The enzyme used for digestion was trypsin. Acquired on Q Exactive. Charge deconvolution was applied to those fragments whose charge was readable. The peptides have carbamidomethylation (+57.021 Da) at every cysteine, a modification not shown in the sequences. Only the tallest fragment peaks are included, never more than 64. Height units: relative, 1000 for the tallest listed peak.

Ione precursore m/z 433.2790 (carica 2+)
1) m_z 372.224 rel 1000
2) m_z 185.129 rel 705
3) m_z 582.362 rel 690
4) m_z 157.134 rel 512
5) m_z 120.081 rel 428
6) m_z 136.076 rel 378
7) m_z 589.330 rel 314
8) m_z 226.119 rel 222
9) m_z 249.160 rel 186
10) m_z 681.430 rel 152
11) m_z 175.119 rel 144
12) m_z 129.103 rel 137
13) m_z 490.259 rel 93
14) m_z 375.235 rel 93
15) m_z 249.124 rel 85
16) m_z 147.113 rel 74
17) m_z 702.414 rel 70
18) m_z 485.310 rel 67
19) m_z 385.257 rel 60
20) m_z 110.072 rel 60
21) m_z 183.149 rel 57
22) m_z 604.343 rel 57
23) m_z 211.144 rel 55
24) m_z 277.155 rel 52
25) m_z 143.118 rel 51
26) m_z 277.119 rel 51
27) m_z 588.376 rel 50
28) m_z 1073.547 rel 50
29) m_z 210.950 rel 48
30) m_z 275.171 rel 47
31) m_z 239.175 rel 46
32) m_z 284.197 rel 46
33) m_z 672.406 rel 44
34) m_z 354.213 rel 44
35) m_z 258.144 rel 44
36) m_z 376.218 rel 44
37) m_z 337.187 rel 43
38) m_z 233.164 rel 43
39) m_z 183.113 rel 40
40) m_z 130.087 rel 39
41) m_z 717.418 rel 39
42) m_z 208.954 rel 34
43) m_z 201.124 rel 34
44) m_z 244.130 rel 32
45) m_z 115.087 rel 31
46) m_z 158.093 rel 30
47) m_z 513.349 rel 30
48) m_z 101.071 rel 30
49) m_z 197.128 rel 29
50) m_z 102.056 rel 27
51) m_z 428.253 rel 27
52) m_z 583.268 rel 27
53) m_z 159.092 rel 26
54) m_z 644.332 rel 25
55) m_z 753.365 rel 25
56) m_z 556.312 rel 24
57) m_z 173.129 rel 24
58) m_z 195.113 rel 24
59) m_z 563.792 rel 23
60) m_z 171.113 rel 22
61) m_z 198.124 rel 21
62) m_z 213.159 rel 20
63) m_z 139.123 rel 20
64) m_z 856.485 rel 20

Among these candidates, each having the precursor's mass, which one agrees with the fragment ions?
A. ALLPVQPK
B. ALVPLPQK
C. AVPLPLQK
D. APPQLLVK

Answer: B, ALVPLPQK. Ion matches (b and y): 4 for A, 8 for B, 4 for C and 1 for D.

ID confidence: 0.99
Fragment ions: 372.224 is y3 | 185.129 is b2 | 582.362 is y5 | 157.134 is a2 | 226.119 is internal-PQ | 681.430 is y6 | 129.103 is y1-18 | 147.113 is y1 | 702.414 is b7-17 | 485.310 is y4 | 183.149 is internal-PL-28 | 211.144 is internal-PL | 275.171 is y2 | 284.197 is b3 | 354.213 is y3-18 | 258.144 is y2-17 | 130.087 is y1-17 | 101.071 is Q immonium | 197.128 is internal-VP | 198.124 is internal-PQ-28 | 213.159 is internal-LV